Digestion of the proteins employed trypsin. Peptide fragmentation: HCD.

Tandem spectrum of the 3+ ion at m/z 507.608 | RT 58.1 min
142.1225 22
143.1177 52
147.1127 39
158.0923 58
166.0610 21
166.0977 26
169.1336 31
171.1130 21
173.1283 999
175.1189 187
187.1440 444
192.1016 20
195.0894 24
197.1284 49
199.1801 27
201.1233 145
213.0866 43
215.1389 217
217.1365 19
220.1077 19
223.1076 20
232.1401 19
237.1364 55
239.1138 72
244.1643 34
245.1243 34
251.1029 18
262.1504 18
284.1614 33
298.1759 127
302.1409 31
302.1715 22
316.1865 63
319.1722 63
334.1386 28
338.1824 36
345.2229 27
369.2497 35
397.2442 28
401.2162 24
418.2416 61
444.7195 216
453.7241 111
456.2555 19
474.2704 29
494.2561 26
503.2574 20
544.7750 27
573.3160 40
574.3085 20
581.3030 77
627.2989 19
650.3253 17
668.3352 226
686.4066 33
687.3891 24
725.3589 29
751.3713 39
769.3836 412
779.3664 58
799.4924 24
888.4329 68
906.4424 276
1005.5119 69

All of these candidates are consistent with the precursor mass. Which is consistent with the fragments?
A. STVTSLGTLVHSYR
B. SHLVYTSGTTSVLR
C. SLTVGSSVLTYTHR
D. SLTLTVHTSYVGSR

Candidate D, SLTLTVHTSYVGSR. In terms of matched b and y ions, the counts are 2 for A, 2 for B, 3 for C and 13 for D.

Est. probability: 0.99
Explained peaks: {"y1-NH3": 158.0923, "a2": 173.1283, "y1": 175.1189, "int LT-CO": 187.1440, "int LT-H2O": 197.1284, "b2": 201.1233, "int LT": 215.1389, "int SY-CO": 223.1076, "int VH": 237.1364, "int HT": 239.1138, "y2-NH3": 245.1243, "int SY": 251.1029, "y2": 262.1504, "b3-H2O": 284.1614, "int TLT-H2O": 298.1759, "b3": 302.1715, "int TLT": 316.1865, "y3": 319.1722, "int TVH": 338.1824, "b4-H2O": 397.2442, "y4-NH3": 401.2162, "y4": 418.2416, "y8-H2O 2+": 444.7195, "y8 2+": 453.7241, "y9-H2O 2+": 494.2561, "y9 2+": 503.2574, "y10-H2O 2+": 544.7750, "y5": 581.3030, "y6-H2O": 650.3253, "y6": 668.3352, "y7-H2O": 751.3713, "y7": 769.3836, "y8-H2O": 888.4329, "y8": 906.4424, "y9": 1005.5119}